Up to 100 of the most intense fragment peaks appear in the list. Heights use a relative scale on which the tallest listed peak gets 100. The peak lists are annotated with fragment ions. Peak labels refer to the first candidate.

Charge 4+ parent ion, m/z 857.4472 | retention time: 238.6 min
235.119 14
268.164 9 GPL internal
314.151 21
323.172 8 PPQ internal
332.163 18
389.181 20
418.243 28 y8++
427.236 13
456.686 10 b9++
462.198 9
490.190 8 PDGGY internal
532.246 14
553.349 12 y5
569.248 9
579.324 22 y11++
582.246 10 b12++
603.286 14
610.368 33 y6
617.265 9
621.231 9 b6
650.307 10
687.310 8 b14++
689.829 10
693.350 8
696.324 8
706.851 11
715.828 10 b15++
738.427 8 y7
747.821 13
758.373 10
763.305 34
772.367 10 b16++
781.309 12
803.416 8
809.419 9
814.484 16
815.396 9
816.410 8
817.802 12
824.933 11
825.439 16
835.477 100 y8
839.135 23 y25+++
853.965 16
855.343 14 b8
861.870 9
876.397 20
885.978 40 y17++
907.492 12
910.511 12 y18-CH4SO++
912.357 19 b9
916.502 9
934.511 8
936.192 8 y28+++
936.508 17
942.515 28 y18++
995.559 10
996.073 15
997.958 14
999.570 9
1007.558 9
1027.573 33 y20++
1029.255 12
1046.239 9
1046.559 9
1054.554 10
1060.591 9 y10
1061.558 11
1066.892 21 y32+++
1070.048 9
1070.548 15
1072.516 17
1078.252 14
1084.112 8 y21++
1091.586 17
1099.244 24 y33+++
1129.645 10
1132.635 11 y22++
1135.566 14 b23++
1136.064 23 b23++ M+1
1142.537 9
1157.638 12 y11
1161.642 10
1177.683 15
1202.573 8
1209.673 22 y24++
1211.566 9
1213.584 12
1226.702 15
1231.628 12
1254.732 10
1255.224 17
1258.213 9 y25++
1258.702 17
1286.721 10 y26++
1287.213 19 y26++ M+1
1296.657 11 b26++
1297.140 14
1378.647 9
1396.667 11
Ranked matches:
1. MPDGGYPHGPPGPLGLLGVRPGM(ox)PPQPQGPAPLR (confidence 0.99)
Error: +3.1 ppm
Matched intensity: 45%
Cleavages seen: 18 of 33
Organism: Homo sapiens
Measured neutral mass: 3425.760 Da
Order not shown by the fragments: D3-Y6, P7-H8, P11-G12, G18-M23, P25-Q26, P30-R34

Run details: The sample analysed here came from Homo sapiens. Sample details: strain: LoVo. Enzymatic digestion was performed using trypsin. Dissociation method: HCD.